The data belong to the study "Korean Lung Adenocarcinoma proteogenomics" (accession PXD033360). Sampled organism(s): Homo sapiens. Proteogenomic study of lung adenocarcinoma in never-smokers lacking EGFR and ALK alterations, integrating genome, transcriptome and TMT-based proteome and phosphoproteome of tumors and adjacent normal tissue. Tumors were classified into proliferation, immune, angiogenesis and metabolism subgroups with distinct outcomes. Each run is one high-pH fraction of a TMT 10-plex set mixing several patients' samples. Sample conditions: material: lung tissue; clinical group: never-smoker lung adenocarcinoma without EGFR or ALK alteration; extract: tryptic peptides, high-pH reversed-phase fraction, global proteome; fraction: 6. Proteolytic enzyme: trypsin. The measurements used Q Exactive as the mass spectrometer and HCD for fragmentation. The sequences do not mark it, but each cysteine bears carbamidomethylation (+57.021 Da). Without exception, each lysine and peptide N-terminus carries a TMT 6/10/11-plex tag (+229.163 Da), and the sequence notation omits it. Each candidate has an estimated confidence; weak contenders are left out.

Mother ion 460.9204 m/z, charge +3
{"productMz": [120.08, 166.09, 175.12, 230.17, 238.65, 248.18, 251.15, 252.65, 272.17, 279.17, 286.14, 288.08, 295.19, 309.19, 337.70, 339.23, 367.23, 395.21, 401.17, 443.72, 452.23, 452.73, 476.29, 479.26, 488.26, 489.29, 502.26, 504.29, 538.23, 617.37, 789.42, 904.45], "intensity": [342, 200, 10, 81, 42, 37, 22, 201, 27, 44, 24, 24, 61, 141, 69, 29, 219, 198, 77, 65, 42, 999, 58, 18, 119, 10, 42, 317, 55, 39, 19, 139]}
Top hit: HHLGDDVVLF, 0.99
Chemical formula: C61[13C]4H98N15[15N]O17; Monoisotopic mass: 1379.7400 Da; Precursor error: -0.5 ppm; Share of listed intensity explained: 89%; Cleavages seen: 9 of 9; Source protein: Beta-galactosidase (GLB1, P16278); Residues: 209-218; Organism: Homo sapiens; Measured neutral mass: 1379.739 Da
Labelled peaks: 166.09 y1, 279.17 y2, 367.23 b1, 504.29 b2, 252.65 b2++, 617.37 b3, 309.19 b3++, 337.70 b4++, 789.42 b5, 395.21 b5++, 904.45 b6, 452.73 b6++, 502.26 b7++, 443.72 b6-H2O++, 339.23 a1, 476.29 a2, 251.15 internal HL, 286.14 internal LGD, 288.08 internal GDD, 401.17 internal LGDD, 120.08 imm(F), 230.17 tag ion